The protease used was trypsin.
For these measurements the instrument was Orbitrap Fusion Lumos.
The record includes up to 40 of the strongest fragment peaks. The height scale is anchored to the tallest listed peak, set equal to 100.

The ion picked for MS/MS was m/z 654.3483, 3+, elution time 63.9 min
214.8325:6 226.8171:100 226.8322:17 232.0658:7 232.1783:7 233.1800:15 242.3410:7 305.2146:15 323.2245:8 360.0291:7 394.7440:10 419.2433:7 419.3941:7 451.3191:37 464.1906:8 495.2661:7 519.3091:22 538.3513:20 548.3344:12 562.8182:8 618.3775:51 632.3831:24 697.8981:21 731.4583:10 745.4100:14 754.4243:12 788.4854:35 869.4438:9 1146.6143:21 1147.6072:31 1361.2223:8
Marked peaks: 451.3191: y1 +K(tmtpro), 538.3513: y2 +S, 754.4243: y4 +TD, 519.3091: b2 +(tmtpro)-DV, 618.3775: b3 +V, 731.4583: b4 +I, 788.4854: b5 +G, 305.2146: intact tag
Matches: {"(tmtpro)-DVVIGMGAC(cam)TDSK(tmtpro)": "high, 99%"}
Explained intensity: 36%
Bonds covered: 7 of 12
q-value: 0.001
Neutral mass: 1960.023 Da
Residues whose order the peaks leave open: D1-V2, M6-C9, T10-D11